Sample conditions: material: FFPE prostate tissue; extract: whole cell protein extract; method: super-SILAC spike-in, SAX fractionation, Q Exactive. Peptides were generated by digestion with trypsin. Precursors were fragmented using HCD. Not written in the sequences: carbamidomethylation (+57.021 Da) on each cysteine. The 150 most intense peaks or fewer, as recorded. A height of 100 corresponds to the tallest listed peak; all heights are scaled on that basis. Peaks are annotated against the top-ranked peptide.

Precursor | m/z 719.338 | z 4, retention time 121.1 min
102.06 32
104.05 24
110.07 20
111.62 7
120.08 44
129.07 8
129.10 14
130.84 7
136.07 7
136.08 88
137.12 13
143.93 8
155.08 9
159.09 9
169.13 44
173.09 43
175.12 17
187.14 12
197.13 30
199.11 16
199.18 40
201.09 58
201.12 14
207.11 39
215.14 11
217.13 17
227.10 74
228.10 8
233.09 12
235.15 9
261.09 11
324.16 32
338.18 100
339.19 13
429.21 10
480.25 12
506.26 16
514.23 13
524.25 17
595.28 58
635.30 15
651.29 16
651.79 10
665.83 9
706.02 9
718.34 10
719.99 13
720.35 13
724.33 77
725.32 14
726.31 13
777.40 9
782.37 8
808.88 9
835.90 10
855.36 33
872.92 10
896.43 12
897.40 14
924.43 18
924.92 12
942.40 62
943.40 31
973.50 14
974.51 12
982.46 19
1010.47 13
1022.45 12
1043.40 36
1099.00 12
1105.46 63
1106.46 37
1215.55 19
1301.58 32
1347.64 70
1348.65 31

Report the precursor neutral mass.
2873.323 Da, found by subtracting 1.00728 from the m/z and multiplying the difference by 4.

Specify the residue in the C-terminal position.
R = arginine.

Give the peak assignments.
102.06 = imm. E; 104.05 = imm. M; 136.08 = imm. Y; 155.08 = int. GP; 169.13 = int. PV-CO; 173.09 = a(2); 175.12 = y(1); 197.13 = int. PV; 199.11 = int. EP-CO; 201.09 = b(2); 201.12 = int. LS; 227.10 = int. EP; 233.09 = int. ME-CO; 261.09 = int. ME; 324.16 = int. PEP; 338.18 = y(2); 339.19 = y(2) iso1; 429.21 = b(8)-NH3²⁺; 524.25 = y(4); 595.28 = y(5); 651.29 = y(11)²⁺; 651.79 = y(11)²⁺ iso1; 665.83 = b(13)-NH3²⁺; 724.33 = y(6); 777.40 = b(7); 835.90 = b(16)²⁺; 855.36 = y(7); 942.40 = y(8); 943.40 = y(8) iso1; 973.50 = b(9); 1010.47 = b(19)²⁺; 1105.46 = y(9); 1106.46 = y(9) iso1; 1301.58 = y(11); 1347.64 = b(13); 1348.65 = b(13) iso1

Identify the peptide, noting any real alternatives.
1) AELSYRGPVSGTEPEPVYSMEAADYR, almost certain

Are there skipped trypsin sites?
Missed sites: 1, after R6.

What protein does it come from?
Src substrate cortactin (CTTN, Q14247), residues 429 to 454.